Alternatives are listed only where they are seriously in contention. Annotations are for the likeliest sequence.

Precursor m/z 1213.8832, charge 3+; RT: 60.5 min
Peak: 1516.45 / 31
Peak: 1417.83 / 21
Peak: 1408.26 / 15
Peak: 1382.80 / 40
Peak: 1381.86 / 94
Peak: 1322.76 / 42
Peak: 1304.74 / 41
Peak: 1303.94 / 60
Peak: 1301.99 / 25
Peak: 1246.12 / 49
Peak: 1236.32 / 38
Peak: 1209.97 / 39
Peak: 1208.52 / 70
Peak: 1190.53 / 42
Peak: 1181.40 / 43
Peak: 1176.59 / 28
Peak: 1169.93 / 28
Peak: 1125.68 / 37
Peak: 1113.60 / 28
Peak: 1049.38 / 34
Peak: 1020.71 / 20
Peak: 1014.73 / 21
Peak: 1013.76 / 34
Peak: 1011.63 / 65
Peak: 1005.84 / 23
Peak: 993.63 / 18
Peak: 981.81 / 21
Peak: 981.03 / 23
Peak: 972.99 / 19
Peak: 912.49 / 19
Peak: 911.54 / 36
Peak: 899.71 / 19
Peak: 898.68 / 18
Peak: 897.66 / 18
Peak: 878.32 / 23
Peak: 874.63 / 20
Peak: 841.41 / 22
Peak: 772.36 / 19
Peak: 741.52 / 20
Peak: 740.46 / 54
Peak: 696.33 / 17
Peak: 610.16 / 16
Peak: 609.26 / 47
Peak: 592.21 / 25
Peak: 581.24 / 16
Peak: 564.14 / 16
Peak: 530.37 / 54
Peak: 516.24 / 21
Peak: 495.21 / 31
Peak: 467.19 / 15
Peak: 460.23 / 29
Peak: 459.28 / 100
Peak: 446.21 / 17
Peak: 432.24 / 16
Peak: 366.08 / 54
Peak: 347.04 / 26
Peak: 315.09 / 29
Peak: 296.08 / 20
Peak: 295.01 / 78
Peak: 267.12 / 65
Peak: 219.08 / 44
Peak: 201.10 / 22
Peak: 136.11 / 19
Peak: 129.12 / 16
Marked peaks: 459.28 y4, 530.37 y5 +A, 740.46 y7 +PI, 911.54 y9 +GN, 1113.60 y11 +SD, 874.63 y16++, 1125.68 y20++, 1303.94 y23++ +VQE, 1381.86 y25++ +GV, 1516.45 y28++ +PTA, 1049.38 y29+++ +N, 295.01 b2 +YM, 366.08 b3 +A, 495.21 b4 +E, 609.26 b5 +N, 878.32 b8 +PTA, 129.12 y1-H2O, 1408.26 y26-H2O++, 592.21 b5-NH3, 267.12 a2, 467.19 a4, 581.24 a5, 136.11 imm Y, 460.23 y4 iso1, 610.16 b5 iso1, 741.52 y7 iso1, 912.49 y9 iso1
Putative IDs:
#1 YMAENPTAGVVQEEEEDNLEYDSDGNPIAPSKK	0.90
Elemental formula: C154H235N39O61S
Calculated monoisotopic mass: 3638.6206 Da
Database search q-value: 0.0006
From protein: ATP-dependent RNA helicase DDX42 (Ddx42, Q810A7)
Protein positions: 163-195
Protein's organism: Mus musculus

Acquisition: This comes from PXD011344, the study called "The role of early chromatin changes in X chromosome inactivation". Sampled organism(s): Mus musculus. Digest: trypsin. Instrument and fragmentation method: Orbitrap Fusion, HCD. MS2 resolution: low (0.5 m/z tolerance).